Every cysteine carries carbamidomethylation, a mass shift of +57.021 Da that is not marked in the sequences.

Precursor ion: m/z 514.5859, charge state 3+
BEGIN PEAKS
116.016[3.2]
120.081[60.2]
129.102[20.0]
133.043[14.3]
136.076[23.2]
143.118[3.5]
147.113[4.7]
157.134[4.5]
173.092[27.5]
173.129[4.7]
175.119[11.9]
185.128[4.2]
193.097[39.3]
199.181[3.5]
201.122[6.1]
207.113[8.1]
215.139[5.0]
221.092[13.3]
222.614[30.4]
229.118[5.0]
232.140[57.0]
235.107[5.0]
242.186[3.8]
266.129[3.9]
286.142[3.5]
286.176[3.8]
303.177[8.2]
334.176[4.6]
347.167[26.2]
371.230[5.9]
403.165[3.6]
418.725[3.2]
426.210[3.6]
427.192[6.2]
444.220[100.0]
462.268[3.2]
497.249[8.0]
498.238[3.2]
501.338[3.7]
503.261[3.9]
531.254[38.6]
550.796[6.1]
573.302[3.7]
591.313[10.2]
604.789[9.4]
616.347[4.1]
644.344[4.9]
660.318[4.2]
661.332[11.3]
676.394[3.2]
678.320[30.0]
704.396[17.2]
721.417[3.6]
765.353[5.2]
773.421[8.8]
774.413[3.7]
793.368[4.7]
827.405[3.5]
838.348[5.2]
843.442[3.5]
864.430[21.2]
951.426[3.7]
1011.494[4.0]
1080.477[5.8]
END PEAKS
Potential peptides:
- GYIKELCFSPDGR 99%
Chemical formula: C68H104N18O21S
Monoisotopic mass: 1540.7344 Da
Error: +0.9 ppm
Share of listed intensity explained: 77%
Residues the ladder does not order: G1-Y2
Fragment matches: 120.081 is immonium F | 133.043 is immonium C(cam) | 136.076 is immonium Y | 175.119 is y1 | 193.097 is a2 | 207.113 is internal FS-CO | 221.092 is b2 | 222.614 is y4²⁺ | 232.140 is y2 | 235.107 is internal FS | 242.186 is internal IK | 266.129 is y5²⁺ | 334.176 is b3 | 347.167 is y3 | 371.230 is internal IKE | 403.165 is internal ELC | 426.210 is y4-H2O | 427.192 is y4-NH3 | 444.220 is y4 | 462.268 is b4 | 497.249 is b8-H2O²⁺ | 531.254 is y5 | 573.302 is b5-H2O | 591.313 is b5 | 604.789 is y10²⁺ | 661.332 is y11²⁺ | 678.320 is y6 | 704.396 is b6 | 838.348 is y7 | 864.430 is b7 | 951.426 is y8 | 1011.494 is b8 | 1080.477 is y9

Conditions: Ion dissociation was performed by HCD. These are synthetic peptides, not a digest.